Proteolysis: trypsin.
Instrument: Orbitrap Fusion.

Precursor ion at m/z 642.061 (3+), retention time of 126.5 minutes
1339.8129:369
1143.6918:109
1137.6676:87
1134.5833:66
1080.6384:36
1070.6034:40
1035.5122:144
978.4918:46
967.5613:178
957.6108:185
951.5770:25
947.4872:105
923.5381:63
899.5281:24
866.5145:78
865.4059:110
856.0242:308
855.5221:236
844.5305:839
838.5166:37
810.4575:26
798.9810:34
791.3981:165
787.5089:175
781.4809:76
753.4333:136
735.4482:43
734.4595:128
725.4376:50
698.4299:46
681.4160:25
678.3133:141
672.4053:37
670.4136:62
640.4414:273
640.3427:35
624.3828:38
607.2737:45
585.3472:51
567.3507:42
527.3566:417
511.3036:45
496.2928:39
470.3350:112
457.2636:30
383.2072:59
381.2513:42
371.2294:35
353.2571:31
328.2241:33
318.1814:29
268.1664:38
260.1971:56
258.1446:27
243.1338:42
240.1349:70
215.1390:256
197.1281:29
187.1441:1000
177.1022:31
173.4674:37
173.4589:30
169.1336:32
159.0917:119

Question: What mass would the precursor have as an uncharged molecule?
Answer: 1923.161 Da. Working: subtract the proton mass 1.00728 from the m/z, then multiply by 3.

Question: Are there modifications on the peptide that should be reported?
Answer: Nope.

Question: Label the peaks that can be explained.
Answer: y2 +IK at 260.1971, y3++ +I at 187.1441, y4 +P at 470.3350, y5 +G at 527.3566, y6 +L at 640.4414, y7 +F at 787.5089, y8 +G at 844.5305, y9 +L at 957.6108, y10 +W at 1143.6918, y12 +PV at 1339.8129, y12++ at 670.4136, y13++ +K at 734.4595, y14++ +E at 798.9810, y15++ +I at 855.5221, b2 +TI at 215.1390, b3 +I at 328.2241, b4 +E at 457.2636, b7 +KPV at 781.4809, b8 +W at 967.5613, b9 +L at 1080.6384, b10 +G at 1137.6676, b2-H2O at 197.1281, b5-H2O at 567.3507, EK-H2O internal at 240.1349, IE internal at 243.1338, EK internal at 258.1446, LGP internal at 268.1664, LGF internal at 318.1814, IEK internal at 371.2294, LGPI internal at 381.2513, PVW internal at 383.2072, PVWL internal at 496.2928, KPVW internal at 511.3036, imm W at 159.0917, y15++ isotope at 856.0242

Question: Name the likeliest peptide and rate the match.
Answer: TIIEKPVWLGFLGPIIK
Confidence in the match: 0.99
Also possible: none